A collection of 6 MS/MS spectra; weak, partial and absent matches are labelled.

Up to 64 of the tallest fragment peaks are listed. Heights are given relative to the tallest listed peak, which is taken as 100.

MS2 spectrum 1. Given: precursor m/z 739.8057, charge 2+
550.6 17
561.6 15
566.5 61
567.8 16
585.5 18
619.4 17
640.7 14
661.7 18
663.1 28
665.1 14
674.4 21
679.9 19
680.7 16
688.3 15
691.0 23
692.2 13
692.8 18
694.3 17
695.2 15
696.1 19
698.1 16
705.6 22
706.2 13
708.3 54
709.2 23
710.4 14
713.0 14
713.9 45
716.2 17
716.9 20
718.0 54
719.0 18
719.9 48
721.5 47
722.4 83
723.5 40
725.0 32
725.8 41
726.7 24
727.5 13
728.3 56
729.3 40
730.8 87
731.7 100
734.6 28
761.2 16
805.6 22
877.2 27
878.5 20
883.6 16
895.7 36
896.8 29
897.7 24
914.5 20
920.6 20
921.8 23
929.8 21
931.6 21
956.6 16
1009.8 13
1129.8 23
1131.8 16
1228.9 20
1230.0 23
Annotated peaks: 674.4 [b6]; 730.8 [p-H2O++]
Proposed peptide: AENDEDAPFEDAR (toss-up)

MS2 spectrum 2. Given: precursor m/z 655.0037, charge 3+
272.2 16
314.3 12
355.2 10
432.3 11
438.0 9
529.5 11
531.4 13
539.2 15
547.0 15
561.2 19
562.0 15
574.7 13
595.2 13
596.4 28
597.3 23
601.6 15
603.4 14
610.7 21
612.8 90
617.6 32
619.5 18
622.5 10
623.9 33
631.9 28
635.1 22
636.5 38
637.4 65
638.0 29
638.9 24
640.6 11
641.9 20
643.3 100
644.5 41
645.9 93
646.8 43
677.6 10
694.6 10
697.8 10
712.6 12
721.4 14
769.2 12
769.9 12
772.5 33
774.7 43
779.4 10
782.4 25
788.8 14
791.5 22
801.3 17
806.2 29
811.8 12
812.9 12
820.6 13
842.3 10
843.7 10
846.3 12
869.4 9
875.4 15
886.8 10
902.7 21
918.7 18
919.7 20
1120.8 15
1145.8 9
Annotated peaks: 272.2 [y2 +PR]; 529.5 [y4 +EQ]; 772.5 [y6 +QD]; 843.7 [y7 +A]; 531.4 [y9++ +FA]; 774.7 [b7]; 902.7 [b8 +Q]; 1120.8 [b10 +FA]; 561.2 [b10++]; 596.4 [b11++ +A]
Proposed peptide: LTAFDLIQFAAQDEQPR (likely)

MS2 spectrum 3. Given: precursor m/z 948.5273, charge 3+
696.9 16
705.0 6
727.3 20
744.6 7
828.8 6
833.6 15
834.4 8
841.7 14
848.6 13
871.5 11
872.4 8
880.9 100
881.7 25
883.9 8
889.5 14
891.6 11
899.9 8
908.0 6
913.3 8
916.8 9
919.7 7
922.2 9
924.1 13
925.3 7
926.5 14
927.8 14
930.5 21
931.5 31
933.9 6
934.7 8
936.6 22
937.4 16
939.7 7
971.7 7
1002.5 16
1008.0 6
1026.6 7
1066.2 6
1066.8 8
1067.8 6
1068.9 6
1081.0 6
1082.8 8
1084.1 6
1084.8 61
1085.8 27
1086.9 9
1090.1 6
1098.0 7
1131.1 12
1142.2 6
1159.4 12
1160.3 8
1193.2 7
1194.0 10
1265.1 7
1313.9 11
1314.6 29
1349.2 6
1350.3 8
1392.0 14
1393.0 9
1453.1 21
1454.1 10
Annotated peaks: none
Proposed peptide: no reliable match

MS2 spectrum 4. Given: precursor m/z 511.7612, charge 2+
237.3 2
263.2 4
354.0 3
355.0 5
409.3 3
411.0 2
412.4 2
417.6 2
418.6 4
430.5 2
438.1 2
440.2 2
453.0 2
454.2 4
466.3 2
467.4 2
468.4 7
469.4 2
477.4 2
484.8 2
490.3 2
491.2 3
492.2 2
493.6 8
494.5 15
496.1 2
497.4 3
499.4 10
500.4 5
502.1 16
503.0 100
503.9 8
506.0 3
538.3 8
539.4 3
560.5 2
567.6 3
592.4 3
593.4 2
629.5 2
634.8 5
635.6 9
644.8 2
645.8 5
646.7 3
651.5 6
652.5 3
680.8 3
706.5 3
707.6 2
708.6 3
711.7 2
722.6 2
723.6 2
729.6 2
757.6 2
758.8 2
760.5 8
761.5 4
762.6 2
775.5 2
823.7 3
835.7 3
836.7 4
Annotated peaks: 409.3 [y3 +DFK]; 538.3 [y4 +E]; 651.5 [y5 +L]; 503.0 [p-H2O++]; 539.4 [y4 isotope]; 652.5 [y5 isotope]
Proposed peptide: QATALEDFK (likely)

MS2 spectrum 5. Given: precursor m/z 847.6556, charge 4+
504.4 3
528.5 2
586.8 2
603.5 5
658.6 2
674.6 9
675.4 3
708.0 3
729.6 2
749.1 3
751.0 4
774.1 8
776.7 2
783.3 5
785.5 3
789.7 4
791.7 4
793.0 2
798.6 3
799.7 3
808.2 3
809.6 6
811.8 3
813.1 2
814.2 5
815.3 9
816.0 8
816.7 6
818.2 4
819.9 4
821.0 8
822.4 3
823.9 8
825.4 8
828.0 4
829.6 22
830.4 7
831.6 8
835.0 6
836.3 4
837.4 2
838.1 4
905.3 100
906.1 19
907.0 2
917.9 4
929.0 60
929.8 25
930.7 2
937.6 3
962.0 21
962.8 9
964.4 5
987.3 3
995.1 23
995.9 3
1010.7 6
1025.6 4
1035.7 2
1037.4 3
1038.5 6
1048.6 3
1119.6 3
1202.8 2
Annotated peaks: none
Proposed peptide: no reliable match

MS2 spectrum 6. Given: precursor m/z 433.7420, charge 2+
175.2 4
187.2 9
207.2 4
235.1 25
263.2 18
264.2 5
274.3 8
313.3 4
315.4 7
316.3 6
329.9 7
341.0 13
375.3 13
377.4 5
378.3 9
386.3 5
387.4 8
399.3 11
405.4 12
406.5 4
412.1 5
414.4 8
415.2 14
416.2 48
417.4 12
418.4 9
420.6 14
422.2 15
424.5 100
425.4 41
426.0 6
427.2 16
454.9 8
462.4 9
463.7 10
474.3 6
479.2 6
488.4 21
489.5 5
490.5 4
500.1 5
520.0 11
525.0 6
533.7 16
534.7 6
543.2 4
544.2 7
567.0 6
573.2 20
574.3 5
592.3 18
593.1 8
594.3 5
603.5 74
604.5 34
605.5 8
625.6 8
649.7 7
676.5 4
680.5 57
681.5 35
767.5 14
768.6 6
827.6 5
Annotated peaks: 315.4 [y3 +PAK]; 462.4 [y4 +F]; 680.5 [y6 +FA]; 341.0 [y6++]; 767.5 [y7 +S]; 187.2 [b2 +VS]; 405.4 [b4 +FA]; 649.7 [b6 +FP]; 387.4 [b4-H2O]; 377.4 [a4]; 424.5 [p-H2O++]; 406.5 [b4 isotope]; 768.6 [y7 isotope]
Proposed peptide: VSFAFPAK (likely)

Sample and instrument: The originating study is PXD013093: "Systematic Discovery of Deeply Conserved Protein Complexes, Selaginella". The sample material stems from Selaginella moellendorffii. The proteins had been digested by trypsin. Run on Orbitrap Fusion Lumos. Fragment tolerance: 0.5 m/z.